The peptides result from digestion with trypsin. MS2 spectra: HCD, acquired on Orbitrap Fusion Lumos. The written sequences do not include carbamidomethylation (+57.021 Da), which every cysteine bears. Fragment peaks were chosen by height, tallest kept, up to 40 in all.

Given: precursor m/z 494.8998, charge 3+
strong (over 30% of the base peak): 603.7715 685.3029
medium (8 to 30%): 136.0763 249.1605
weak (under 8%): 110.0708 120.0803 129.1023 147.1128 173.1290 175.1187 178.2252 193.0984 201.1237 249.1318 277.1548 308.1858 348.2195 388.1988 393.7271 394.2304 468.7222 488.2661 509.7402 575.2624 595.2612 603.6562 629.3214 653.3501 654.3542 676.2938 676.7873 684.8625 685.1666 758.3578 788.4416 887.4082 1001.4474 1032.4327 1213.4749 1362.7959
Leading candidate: LYGMNEEEWRR (prob. 99%)
Modifications: none
Formula: C64H95N19O20S
Calculated mass: 1481.6721 Da
Bonds covered: 6 of 10
Residues whose order the peaks leave open: N5-E6, E7-R10
Labelled peaks: Y immonium = 136.0763; y1 = 175.1187; a2 = 249.1605; b2 = 277.1548; y5++ = 388.1988; y7++ = 509.7402; y8++ = 575.2624; y9-NH3++ = 595.2612; y9++ = 603.7715; y4-NH3 = 629.3214; y10-H2O++ = 676.2938; y10-NH3++ = 676.7873; y10++ = 685.3029; y5-NH3 = 758.3578; y6-NH3 = 887.4082; y7-NH3 = 1001.4474